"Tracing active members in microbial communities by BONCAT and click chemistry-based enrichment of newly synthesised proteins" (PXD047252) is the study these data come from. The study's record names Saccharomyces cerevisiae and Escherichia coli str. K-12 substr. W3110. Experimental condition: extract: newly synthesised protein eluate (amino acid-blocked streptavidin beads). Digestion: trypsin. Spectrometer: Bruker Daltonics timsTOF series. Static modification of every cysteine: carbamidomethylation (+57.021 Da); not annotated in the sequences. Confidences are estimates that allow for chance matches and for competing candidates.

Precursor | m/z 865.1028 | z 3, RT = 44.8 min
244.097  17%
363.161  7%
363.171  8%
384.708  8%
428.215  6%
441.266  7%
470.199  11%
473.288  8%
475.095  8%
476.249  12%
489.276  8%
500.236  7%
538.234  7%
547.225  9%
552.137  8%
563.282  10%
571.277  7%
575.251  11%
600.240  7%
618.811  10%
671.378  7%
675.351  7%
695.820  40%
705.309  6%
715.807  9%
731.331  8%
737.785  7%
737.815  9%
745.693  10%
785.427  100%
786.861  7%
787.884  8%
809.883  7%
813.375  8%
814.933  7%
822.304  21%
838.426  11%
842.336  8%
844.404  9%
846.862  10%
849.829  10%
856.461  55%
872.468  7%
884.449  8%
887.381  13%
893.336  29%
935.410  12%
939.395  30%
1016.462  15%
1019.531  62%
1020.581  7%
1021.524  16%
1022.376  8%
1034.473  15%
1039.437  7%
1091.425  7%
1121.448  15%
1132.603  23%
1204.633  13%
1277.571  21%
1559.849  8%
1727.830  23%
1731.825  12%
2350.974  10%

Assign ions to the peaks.
489.276 y4 | 785.427 y7 | 856.461 y8 | 1019.531 y9 | 1132.603 y10 | 363.171 b3 | 476.249 b4 | 563.282 b5 | 935.410 b8 | 1034.473 b9 | 1277.571 b11 | 384.708 y7-NH3++ | 1016.462 b9-H2O | 428.215 DQLA internal

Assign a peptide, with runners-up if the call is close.
NTFLSEDQVDQLALYAPQATVNR (99%)

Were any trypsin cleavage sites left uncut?
None.

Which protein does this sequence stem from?
Aspartate carbamoyltransferase regulatory chain (pyrI, P0A7F5, Escherichia coli), residues 63 to 85.

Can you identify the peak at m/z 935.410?
Identity of m/z 935.410: b8 - the first 8 residues (NTFLSEDQ), charge 1+.

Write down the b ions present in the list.
b3, b4, b5, b8, b9 and b11.